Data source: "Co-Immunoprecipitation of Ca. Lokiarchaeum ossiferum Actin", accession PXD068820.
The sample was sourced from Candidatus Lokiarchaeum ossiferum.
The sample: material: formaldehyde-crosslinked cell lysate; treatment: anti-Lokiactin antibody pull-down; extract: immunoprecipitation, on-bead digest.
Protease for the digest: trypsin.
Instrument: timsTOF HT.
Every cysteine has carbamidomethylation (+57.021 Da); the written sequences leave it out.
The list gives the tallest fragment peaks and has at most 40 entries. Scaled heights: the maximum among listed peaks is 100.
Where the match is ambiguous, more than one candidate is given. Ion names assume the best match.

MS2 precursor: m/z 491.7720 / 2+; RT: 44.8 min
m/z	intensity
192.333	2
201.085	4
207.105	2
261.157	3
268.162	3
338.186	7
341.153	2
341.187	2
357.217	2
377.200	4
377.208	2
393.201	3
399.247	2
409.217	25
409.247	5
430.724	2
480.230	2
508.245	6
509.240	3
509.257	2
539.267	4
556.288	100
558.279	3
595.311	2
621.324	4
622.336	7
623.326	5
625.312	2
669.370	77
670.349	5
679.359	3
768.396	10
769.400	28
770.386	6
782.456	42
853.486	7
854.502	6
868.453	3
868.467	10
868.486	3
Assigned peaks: 338.19 y2 +YR, 409.22 y3 +A, 556.29 y4 +F, 669.37 y5 +I, 782.46 y6 +L, 853.49 y7 +A, 201.09 b2 +EA, 539.27 y4-NH3, 409.25 b4-H2O, 261.16 int IF
Best candidate: EALIFAYR
How sure: 99%
Also possible: nothing close
Modifications: none
Organism: Candidatus Lokiarchaeum
Observed mass: 981.529 Da
Stretches of unproven order: Y7-R8
Likely co-fragmented peptide: IVFLMTEK (2+, m/z 490.78): 377.20 y3, 508.25 y4, 621.32 y5, 768.40 y6